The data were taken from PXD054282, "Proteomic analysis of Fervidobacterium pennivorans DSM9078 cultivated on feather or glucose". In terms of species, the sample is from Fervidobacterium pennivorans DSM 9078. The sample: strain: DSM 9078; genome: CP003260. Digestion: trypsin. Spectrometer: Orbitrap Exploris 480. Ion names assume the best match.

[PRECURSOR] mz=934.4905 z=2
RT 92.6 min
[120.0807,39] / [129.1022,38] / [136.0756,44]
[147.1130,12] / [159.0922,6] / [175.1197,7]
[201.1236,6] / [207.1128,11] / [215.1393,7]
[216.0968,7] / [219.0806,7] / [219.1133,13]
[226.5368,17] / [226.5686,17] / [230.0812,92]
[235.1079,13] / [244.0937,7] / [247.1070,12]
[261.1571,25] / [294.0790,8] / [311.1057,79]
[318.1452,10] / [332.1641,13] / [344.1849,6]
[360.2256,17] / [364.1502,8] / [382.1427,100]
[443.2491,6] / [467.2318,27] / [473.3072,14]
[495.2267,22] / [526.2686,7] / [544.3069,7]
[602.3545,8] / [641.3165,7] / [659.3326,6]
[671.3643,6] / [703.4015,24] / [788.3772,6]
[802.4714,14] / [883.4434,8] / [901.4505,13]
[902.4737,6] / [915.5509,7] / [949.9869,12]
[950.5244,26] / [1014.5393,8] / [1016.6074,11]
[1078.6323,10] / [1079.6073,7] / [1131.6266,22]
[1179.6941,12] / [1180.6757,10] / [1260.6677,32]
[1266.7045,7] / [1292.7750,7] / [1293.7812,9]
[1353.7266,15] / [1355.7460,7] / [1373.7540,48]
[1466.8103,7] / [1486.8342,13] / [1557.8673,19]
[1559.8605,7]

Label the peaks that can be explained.
* 129.1022 = y1-18
* 136.0756 = immonium Y
* 147.1130 = y1
* 201.1236 = int. VT
* 215.1393 = int. TL
* 219.0806 = int. M(ox)A
* 247.1070 = b2-64
* 261.1571 = y2
* 311.1057 = b2
* 318.1452 = b3-64
* 332.1641 = int. M(ox)AI
* 344.1849 = int. TEI
* 360.2256 = y3
* 382.1427 = b3
* 443.2491 = int. LVTE
* 467.2318 = a4
* 473.3072 = y4
* 495.2267 = b4
* 602.3545 = y5
* 703.4015 = y6
* 802.4714 = y7
* 915.5509 = y8
* 1016.6074 = y9
* 1131.6266 = y10
* 1260.6677 = y11
* 1355.7460 = y12-18
* 1373.7540 = y12
* 1486.8342 = y13
* 1557.8673 = y14

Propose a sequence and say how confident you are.
#1 YM(ox)AILEDTLVTEIVNK 0.99

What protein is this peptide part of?
5'-nucleotidase/2',3'-cyclic phosphodiesterase-like hydrolase (Ferpe_1001, H9UC67), residues 336 to 351.